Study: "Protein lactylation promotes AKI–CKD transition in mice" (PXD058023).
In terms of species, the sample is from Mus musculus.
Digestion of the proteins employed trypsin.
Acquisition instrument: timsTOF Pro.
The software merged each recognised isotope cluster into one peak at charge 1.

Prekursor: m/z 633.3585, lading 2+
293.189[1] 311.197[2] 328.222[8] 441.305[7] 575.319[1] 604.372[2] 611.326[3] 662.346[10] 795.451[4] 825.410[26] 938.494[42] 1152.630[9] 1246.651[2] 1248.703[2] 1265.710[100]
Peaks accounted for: {"y5": 575.319, "y6": 662.346, "y7": 825.410, "y8": 938.494, "y9": 1152.630, "b2": 328.222, "b3": 441.305, "b4": 604.372, "b2-NH3": 311.197, "precursor": 1265.710}
Best candidate: IK(+86.04)LYSESLAR
Confidence in the match: 90%
Also possible: nothing close
Molecular formula: C57H96N14O18
Calculated monoisotopic mass: 1264.7027 Da
Mass error: -0.2 ppm
Share of listed intensity explained: 95%
Bonds covered: 5 of 9
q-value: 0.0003
Precursor neutral mass: 1264.702 Da
Residues whose order the peaks leave open: E6-R10